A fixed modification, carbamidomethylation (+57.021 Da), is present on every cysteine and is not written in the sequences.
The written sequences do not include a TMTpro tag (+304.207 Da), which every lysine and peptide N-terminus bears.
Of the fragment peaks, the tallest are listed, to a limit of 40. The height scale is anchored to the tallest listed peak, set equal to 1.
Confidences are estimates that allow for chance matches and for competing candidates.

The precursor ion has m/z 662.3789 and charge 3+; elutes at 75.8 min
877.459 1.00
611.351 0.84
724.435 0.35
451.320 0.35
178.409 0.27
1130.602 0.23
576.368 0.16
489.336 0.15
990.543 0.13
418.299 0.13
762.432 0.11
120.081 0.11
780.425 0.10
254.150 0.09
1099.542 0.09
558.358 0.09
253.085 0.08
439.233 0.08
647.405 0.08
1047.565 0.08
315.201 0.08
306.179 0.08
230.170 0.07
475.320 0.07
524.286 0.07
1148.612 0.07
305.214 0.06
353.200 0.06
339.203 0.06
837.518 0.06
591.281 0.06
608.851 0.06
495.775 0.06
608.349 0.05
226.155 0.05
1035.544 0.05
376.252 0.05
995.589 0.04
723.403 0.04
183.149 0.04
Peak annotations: 451.32: y1 | 611.35: y2 | 306.18: y2++ | 724.44: y3 | 837.52: y4 | 995.59: y6 | 418.30: b1 | 489.34: b2 | 576.37: b3 | 647.41: b4 | 762.43: b5 | 877.46: b6 | 990.54: b7 | 1047.57: b8 | 1148.61: b9 | 558.36: b3-H2O | 1130.60: b9-H2O | 305.21: cleaved tag
Sequence: LASADDIGTLICK [0.99]
Molecular formula: C74[13C]14H151N17[15N]4O27S | Precursor error: -0.6 ppm | Intensity explained: 70% | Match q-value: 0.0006 | Protein's organism: Homo sapiens | Neutral mass: 1984.115 Da | Order taken from the database: none

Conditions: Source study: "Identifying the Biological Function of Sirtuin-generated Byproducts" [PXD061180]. The sample analysed here came from Homo sapiens. Sample conditions: strain: HCT116; material: cell lysate; extract: soluble fraction after 48-58 °C heat gradient; multiplexed treatments: water control, O-acetyl-ADP-ribose, ADP-ribose, nicotinamide, NAD, AMP (1 mM each). The protease used was trypsin. Data were collected with HCD fragmentation on Orbitrap Fusion Lumos.